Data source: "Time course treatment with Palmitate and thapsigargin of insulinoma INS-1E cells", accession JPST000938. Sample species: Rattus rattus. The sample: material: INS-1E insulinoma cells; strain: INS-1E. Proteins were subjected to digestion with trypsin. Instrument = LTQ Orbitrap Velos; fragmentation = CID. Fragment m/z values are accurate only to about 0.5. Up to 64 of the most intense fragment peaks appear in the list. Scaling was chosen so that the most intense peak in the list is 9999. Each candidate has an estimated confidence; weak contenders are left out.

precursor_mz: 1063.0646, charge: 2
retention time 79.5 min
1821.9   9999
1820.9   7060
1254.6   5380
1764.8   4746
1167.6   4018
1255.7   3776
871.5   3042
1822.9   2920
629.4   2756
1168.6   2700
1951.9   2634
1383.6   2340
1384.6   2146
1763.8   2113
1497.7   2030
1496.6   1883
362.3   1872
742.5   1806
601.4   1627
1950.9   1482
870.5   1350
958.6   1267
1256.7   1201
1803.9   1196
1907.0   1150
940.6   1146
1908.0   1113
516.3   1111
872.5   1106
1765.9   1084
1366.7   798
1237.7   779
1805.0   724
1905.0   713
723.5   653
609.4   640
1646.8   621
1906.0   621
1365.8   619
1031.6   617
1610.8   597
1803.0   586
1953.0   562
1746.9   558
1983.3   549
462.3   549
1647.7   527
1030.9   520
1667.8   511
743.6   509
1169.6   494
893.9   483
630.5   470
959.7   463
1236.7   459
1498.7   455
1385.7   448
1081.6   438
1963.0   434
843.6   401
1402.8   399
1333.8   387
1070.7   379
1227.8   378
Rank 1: [iTRAQ8plex]-GPGLLESPSIFNFTADR, probability 99%
PTMs: an iTRAQ 8-plex tag on the N-terminus; Chemical formula: C89[13C]7H149N24[15N]O29; Precursor error: -0.6 ppm; Matched intensity: 58%; Backbone bonds with an ion: 13 of 16; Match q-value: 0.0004; Neutral mass: 2124.115 Da; Order taken from the database: P2-G3, S9-I10, A15-D16
Identified fragments:
b(1) 362.3
y(4) 462.3
b(3) 516.3
a(4) 601.4
y(5) 609.4
b(4) 629.4
b(4) iso1 630.5
y(6) 723.5
b(5) 742.5
b(5) iso1 743.6
a(6) 843.6
y(7) 870.5
b(6) 871.5
b(6) iso1 872.5
b(7)-H2O 940.6
b(7) 958.6
b(7) iso1 959.7
y(9) 1070.7
y(10) 1167.6
y(10) iso1 1168.6
a(10) 1227.8
y(11)-H2O 1236.7
b(10)-H2O 1237.7
y(11) 1254.6
y(12)-H2O 1365.8
y(12)-NH3 1366.7
y(12) 1383.6
y(12) iso1 1384.6
b(11) 1402.8
y(13) 1496.6
y(13) iso1 1497.7
b(13)-NH3 1646.8
b(13)-NH3 iso1 1647.7
y(16) 1763.8
b(14) 1764.8
b(14) iso1 1765.9
b(16) 1950.9